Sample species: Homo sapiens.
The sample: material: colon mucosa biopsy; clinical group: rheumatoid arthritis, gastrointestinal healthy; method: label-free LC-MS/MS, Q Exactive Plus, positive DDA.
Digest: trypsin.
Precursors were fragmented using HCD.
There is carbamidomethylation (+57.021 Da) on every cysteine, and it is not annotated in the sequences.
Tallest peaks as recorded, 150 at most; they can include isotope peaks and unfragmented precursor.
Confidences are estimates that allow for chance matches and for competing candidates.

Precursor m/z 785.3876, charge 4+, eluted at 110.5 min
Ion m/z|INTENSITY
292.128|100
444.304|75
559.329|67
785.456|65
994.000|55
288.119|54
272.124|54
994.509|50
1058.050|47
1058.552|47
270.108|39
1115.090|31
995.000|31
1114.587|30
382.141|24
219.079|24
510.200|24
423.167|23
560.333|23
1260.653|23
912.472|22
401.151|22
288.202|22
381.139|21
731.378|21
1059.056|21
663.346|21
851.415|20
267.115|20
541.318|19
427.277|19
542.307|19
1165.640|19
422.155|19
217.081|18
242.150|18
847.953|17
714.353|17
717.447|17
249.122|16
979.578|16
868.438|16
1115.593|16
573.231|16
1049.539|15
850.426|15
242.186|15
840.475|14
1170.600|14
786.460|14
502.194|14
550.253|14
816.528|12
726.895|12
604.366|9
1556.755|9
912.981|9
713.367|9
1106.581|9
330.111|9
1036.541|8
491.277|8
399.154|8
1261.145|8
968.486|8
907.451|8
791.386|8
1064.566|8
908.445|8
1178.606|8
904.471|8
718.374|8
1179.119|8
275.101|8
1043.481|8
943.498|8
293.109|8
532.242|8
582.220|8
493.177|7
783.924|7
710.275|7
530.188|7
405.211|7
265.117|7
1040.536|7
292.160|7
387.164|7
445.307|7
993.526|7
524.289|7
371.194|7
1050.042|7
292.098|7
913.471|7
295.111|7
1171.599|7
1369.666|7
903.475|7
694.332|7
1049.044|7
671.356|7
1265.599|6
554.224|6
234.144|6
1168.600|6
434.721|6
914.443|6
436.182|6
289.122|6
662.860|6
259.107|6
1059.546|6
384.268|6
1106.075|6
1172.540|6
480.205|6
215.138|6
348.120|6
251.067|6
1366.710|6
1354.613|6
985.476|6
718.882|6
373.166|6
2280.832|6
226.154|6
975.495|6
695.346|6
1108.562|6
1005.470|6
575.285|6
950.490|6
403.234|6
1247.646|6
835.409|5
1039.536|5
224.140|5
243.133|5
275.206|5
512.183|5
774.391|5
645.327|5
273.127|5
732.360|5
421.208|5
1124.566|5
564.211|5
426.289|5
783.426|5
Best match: AEAESMYQIKYEELQSLAGKHGDDLRR via the M+1 peak (probable, 85%)
Modifications: none
Formula: C134H213N39O46S
Protein match: Keratin, type II cytoskeletal 8 (KRT8, P05787)
Location: 276-302
Species: Homo sapiens
Precursor neutral mass: 3137.521 Da (M+1 peak)
Fragment annotation: 242.150: int. LAG, 270.108: int. AES-H2O, 272.124: b3+, 273.127: b3+ M+1, 288.119: int. AES, 289.122: int. AES M+1, 330.111: int. ESM-H2O, 348.120: int. ESM, 371.194: int. ELQ, 382.141: int. SMY, 405.211: int. YQI, 421.208: int. KYE, 422.155: int. YEE, 423.167: int. MYQ, 427.277: y3-NH3+, 434.721: y7++, 444.304: y3+, 445.307: y3+ M+1, 510.200: int. SMYQ, 541.318: y4-H2O+, 542.307: y4-NH3+, 550.253: int. KYEE, 559.329: y4+, 560.333: y4+ M+1, 662.860: y12++, 713.367: y6-H2O+, 714.353: y6-NH3+, 718.374: y13-NH3++, 718.882: y13-NH3++ M+1, 726.895: y13++, 731.378: y6+, 783.426: y14++, 783.924: y14++ M+1, 847.953: y15++, 850.426: y7-H2O+, 851.415: y7-NH3+, 868.438: y7+, 903.475: y16-H2O++, 912.472: y16++, 912.981: y16++ M+1, 985.476: y17-NH3++, 994.000: y17++, 994.509: y17++ M+1, 1036.541: y9-NH3+, 1049.044: y18-H2O++, 1049.539: y18-NH3++, 1050.042: y18-NH3++ M+1, 1058.050: y18++, 1058.552: y18++ M+1, 1059.056: y18++ M+2, 1106.075: y19-NH3++, 1106.581: y19-NH3++ M+1, 1114.587: y19++, 1115.090: y19++ M+1, 1115.593: y19++ M+2, 1178.606: y20++